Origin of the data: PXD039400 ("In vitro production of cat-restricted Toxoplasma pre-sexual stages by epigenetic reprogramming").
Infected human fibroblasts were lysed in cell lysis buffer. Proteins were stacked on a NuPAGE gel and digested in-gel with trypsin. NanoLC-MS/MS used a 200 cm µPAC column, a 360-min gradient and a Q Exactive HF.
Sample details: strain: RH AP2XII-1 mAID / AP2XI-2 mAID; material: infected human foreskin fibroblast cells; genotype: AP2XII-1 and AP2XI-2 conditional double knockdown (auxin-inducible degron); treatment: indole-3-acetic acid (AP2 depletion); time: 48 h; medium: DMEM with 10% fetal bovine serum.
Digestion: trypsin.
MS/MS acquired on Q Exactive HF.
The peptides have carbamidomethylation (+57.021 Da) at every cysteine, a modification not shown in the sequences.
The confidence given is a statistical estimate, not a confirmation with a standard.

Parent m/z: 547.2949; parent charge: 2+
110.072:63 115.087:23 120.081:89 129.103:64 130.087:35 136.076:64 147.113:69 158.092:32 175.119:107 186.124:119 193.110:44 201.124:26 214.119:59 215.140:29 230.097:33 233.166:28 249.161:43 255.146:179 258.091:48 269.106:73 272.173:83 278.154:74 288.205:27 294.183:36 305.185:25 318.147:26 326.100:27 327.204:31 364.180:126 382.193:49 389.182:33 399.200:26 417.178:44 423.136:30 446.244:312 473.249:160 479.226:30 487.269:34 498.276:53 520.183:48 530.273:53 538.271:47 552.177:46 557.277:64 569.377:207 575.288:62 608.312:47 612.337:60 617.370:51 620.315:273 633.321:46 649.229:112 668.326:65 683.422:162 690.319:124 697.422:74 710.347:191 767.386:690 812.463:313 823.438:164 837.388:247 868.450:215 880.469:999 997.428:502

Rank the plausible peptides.
- NVIFFGPSGR	0.99

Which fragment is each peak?
120.081  immonium F
158.092  y1-NH3
175.119  y1
186.124  a2
214.119  b2
327.204  b3
389.182  FGPS internal
399.200  y4-NH3
473.249  y5
620.315  y6
767.386  y7
880.469  y8